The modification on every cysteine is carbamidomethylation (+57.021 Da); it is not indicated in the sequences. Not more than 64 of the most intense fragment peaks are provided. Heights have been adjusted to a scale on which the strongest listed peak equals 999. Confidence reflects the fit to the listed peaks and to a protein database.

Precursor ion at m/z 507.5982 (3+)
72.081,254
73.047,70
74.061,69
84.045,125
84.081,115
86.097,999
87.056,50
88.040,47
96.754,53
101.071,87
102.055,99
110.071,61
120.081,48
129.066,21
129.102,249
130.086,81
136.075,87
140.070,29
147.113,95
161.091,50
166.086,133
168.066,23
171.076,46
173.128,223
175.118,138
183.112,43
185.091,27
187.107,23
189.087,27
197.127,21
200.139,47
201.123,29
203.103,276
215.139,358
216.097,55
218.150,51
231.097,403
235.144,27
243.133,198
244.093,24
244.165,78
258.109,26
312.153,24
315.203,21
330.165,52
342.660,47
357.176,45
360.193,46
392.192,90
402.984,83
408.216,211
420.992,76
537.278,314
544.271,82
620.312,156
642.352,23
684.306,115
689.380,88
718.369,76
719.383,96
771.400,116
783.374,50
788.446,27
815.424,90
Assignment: LESTSSQVDDLKAK (90%)
Modifications: none; Error: -0.1 ppm; Share of listed intensity explained: 49%; Observed mass: 1519.773 Da
Marked peaks: y1 = 147.113, y1^2 = 74.061, y2 = 218.150, y6 = 689.380, y7 = 788.446, b2 = 243.133, b3 = 330.165, y1-18 = 129.102, y1-17 = 130.086, y2-18 = 200.139, y2-17 = 201.123, y10-17^2 = 537.278, b3-18 = 312.153, a2 = 215.139, V immonium = 72.081, E-18 immonium = 84.045, K-17 immonium = 84.081, L/I immonium = 86.097, D immonium = 88.040, Q immonium = 101.071, E immonium = 102.055

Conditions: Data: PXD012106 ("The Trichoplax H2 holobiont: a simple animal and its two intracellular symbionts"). Origin (species): Trichoplax sp. H2. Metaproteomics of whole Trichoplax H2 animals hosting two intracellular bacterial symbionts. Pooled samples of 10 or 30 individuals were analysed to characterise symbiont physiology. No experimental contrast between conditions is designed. Experimental condition: material: whole animals. The sample was digested using trypsin. MS/MS on Q Exactive, fragmentation by HCD.